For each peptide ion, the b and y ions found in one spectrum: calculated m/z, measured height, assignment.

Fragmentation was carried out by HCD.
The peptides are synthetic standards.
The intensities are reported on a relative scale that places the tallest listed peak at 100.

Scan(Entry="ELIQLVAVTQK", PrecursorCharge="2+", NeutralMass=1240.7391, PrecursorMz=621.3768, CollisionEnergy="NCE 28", msms=[
    (147.113,6,"y1"),
    (243.134,79,"b2"),
    (275.171,8,"y2"),
    (323.200,1,"y6^2"),
    (356.218,15,"b3"),
    (376.219,46,"y3"),
    (443.771,6,"y8^2"),
    (475.287,23,"y4"),
    (484.277,16,"b4"),
    (500.314,13,"y9^2"),
    (546.325,74,"y5"),
    (597.361,11,"b5"),
    (645.393,93,"y6"),
    (696.429,4,"b6"),
    (758.477,100,"y7"),
    (767.466,4,"b7"),
    (866.535,2,"b8"),
    (886.536,90,"y8"),
    (999.620,35,"y9")
])

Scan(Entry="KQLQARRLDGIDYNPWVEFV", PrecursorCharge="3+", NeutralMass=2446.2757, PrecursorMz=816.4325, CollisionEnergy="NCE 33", msms=[
    (118.086,9,"y1"),
    (265.155,28,"y2"),
    (394.197,2,"y3"),
    (555.331,13,"b9^2"),
    (640.383,1,"b11^2"),
    (697.897,36,"b12^2"),
    (776.398,2,"y6"),
    (779.428,10,"b13^2"),
    (836.450,100,"b14^2"),
    (884.976,6,"b15^2"),
    (978.016,27,"b16^2"),
    (1027.550,16,"b17^2"),
    (1092.071,37,"b18^2"),
    (1109.654,4,"b9"),
    (1165.606,1,"b19^2")
])

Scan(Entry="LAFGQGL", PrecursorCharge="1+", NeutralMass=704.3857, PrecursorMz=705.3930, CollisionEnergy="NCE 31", msms=[
    (132.102,37,"y1"),
    (185.128,84,"b2"),
    (317.182,59,"y3"),
    (374.203,41,"y4"),
    (389.218,45,"b4"),
    (517.277,33,"b5"),
    (521.272,100,"y5")
])

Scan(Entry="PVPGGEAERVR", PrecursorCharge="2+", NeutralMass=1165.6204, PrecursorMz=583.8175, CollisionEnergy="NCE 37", msms=[
    (175.119,7,"y1"),
    (197.128,9,"b2"),
    (274.187,2,"y2"),
    (315.688,2,"y5^2"),
    (408.720,1,"y7^2"),
    (430.288,3,"y3"),
    (437.230,4,"y8^2"),
    (485.757,100,"y9^2"),
    (535.291,7,"y10^2"),
    (630.368,3,"y5"),
    (816.432,1,"y7"),
    (873.454,5,"y8"),
    (970.506,28,"y9")
])

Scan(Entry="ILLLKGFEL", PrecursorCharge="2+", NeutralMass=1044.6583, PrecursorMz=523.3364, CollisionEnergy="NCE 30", msms=[
    (132.102,34,"y1"),
    (227.175,71,"b2"),
    (261.145,3,"y2"),
    (340.259,13,"b3"),
    (410.252,4,"y7^2"),
    (453.344,2,"b4"),
    (593.329,36,"y5"),
    (706.413,37,"y6"),
    (785.528,4,"b7"),
    (819.497,100,"y7"),
    (914.571,9,"b8"),
    (932.582,22,"y8")
])

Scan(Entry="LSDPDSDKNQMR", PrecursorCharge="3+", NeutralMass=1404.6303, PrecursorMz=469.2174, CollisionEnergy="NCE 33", msms=[
    (175.119,7,"y1"),
    (201.123,5,"b2"),
    (306.159,2,"y2"),
    (316.150,1,"b3"),
    (338.682,2,"y5^2"),
    (396.195,2,"y6^2"),
    (434.218,4,"y3"),
    (439.711,14,"y7^2"),
    (497.225,9,"y8^2"),
    (528.230,1,"b5"),
    (545.751,100,"y9^2"),
    (548.261,11,"y4"),
    (603.264,10,"y10^2"),
    (646.780,16,"y11^2"),
    (676.356,9,"y5"),
    (791.383,6,"y6"),
    (878.415,12,"y7"),
    (993.442,10,"y8"),
    (1090.495,5,"y9")
])

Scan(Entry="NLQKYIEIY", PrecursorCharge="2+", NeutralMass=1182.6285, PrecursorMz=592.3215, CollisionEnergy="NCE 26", msms=[
    (182.081,64,"y1"),
    (228.134,17,"b2"),
    (295.165,28,"y2"),
    (356.193,10,"b3"),
    (445.243,15,"b7^2"),
    (484.288,3,"b4"),
    (501.785,2,"b8^2"),
    (535.300,4,"y8^2"),
    (647.351,20,"b5"),
    (760.435,19,"b6"),
    (828.450,7,"y6"),
    (889.478,100,"b7"),
    (956.509,15,"y7"),
    (1002.562,25,"b8")
])

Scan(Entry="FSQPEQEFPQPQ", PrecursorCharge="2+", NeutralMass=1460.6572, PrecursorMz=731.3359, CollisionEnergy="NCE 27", msms=[
    (147.076,10,"y1"),
    (244.129,100,"y2"),
    (363.166,3,"b3"),
    (372.188,1,"y3"),
    (469.241,14,"y4"),
    (589.262,3,"b5"),
    (616.309,10,"y5"),
    (717.320,3,"b6"),
    (745.352,2,"y6"),
    (846.363,9,"b7"),
    (873.410,1,"y7"),
    (993.431,13,"b8"),
    (1090.484,2,"b9"),
    (1099.505,6,"y9"),
    (1218.543,13,"b10")
])

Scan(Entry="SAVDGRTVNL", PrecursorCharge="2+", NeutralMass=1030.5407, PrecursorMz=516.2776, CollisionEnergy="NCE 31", msms=[
    (132.102,13,"y1"),
    (159.076,48,"b2"),
    (246.145,15,"y2"),
    (258.145,10,"b3"),
    (373.172,3,"b4"),
    (437.243,12,"y8^2"),
    (450.730,2,"b9^2"),
    (586.294,3,"b6"),
    (659.383,33,"y6"),
    (687.342,5,"b7"),
    (774.410,100,"y7"),
    (786.410,21,"b8"),
    (873.479,53,"y8"),
    (900.453,11,"b9"),
    (944.516,2,"y9")
])

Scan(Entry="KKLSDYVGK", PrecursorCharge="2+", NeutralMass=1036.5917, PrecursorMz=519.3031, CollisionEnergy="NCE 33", msms=[
    (147.113,69,"y1"),
    (204.134,91,"y2"),
    (257.197,16,"b2"),
    (303.203,25,"y3"),
    (370.281,9,"b3"),
    (446.250,3,"b8^2"),
    (455.256,19,"y8^2"),
    (466.266,25,"y4"),
    (572.340,9,"b5"),
    (581.293,9,"y5"),
    (668.325,44,"y6"),
    (735.404,22,"b6"),
    (781.409,100,"y7"),
    (834.472,22,"b7"),
    (891.493,25,"b8"),
    (909.504,87,"y8")
])

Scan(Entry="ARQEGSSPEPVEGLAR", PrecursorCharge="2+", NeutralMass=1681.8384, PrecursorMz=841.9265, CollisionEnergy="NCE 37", msms=[
    (175.119,69,"y1"),
    (228.146,29,"b2"),
    (246.156,11,"y2"),
    (356.204,5,"b3"),
    (359.240,5,"y3"),
    (416.262,78,"y4"),
    (485.247,30,"b4"),
    (520.244,5,"b10^2"),
    (542.268,6,"b5"),
    (545.304,13,"y5"),
    (569.778,6,"b11^2"),
    (629.300,10,"b6"),
    (644.373,4,"y6"),
    (662.810,8,"b13^2"),
    (716.332,23,"b7"),
    (719.352,7,"b14^2"),
    (741.425,100,"y7"),
    (806.408,8,"y15^2"),
    (870.468,5,"y8"),
    (942.428,99,"b9"),
    (967.521,70,"y9"),
    (1054.553,28,"y10"),
    (1138.549,9,"b11"),
    (1141.585,20,"y11"),
    (1198.606,58,"y12"),
    (1267.591,31,"b12"),
    (1324.613,22,"b13"),
    (1327.649,25,"y13"),
    (1437.697,14,"b14"),
    (1455.707,21,"y14"),
    (1508.734,12,"b15")
])

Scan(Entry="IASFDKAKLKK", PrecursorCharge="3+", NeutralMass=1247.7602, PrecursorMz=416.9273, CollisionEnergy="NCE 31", msms=[
    (147.113,52,"y1"),
    (185.128,21,"b2"),
    (275.208,11,"y2"),
    (358.263,5,"y6^2"),
    (388.292,5,"y3"),
    (415.777,7,"y7^2"),
    (489.311,15,"y8^2"),
    (516.387,4,"y4"),
    (532.827,73,"y9^2"),
    (568.345,100,"y10^2"),
    (587.424,11,"y5"),
    (715.519,8,"y6"),
    (733.388,54,"b7"),
    (830.546,8,"y7"),
    (861.483,6,"b8"),
    (977.614,2,"y8")
])